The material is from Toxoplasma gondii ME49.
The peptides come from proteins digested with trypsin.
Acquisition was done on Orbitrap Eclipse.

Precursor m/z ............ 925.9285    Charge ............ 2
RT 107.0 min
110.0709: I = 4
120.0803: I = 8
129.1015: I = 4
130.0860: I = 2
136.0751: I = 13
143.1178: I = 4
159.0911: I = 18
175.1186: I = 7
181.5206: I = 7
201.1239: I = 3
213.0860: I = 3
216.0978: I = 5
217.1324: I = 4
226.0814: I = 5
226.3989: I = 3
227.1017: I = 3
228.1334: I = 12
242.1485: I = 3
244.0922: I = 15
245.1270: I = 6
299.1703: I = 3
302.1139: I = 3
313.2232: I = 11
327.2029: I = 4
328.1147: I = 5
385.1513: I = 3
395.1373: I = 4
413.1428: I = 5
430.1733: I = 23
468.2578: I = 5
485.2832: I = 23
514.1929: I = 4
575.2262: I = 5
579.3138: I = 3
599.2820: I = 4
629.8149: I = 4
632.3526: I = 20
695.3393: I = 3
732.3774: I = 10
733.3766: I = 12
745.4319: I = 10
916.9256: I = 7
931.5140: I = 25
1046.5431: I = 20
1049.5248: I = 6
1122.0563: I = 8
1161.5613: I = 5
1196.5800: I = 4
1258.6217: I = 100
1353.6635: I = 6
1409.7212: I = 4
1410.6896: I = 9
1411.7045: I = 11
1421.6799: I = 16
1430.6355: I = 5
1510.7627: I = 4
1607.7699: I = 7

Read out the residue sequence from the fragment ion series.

In neutral form, the 2+ precursor at m/z 925.9285 has a mass of 1849.842 Da.

The y ions, taken from the C-terminus, build up from water plus a proton (19.018):
y1 175.1186: +156.1008 = R
y? 485.2832: +310.1646 = an unassigned stretch
y? 632.3526: +147.0694 = F
y? 745.4319: +113.0793 = L/I
y? 931.5140: +186.0821 = W
y? 1046.5431: +115.0291 = D
y? 1161.5613: +115.0182 = D
y? 1258.6217: +97.0604 = P
y? 1421.6799: +163.0582 = Y
y? 1607.7699: +186.0900 = W
Subtracting the last y ion from MH+: 243.08 = possibly D + Q, or E + N (order not shown)

Beginning at a proton (1.007), read the b ions from the N-terminus:
b2 244.0922: +243.0849 = possibly D + Q, or E + N, or G + W (order not shown)
b3 430.1733: +186.0811 = W

So far the sequence reads [gap 243.0849]WYPDDWLF[gap 310.1646]R, with masses in place of the unread parts. Mass does not tell L from I, so L stands for either.

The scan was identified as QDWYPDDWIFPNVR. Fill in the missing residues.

243.0849 Da is QD, whose residues add up to 243.086.
310.1646 Da is PNV, whose residues add up to 310.164.
Calculated mass 1849.842 Da; observed 1849.842 Da.

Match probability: 0.99
Annotation:
mz,ion
175.1186,y1
485.2832,y4
632.3526,y5
745.4319,y6
931.5140,y7
1046.5431,y8
1161.5613,y9
1258.6217,y10
629.8149,y10 2+
1421.6799,y11
1607.7699,y12
244.0922,b2
430.1733,b3
468.2578,y4-NH3
226.0814,b2-H2O
413.1428,b3-NH3
575.2262,b4-H2O
216.0978,a2
916.9256,precursor-H2O 2+
213.0860,internal PD
217.1324,internal FP-CO
245.1270,internal FP
302.1139,internal DW
328.1147,internal PDD
514.1929,internal PDDW
120.0803,immonium F
136.0751,immonium Y
159.0911,immonium W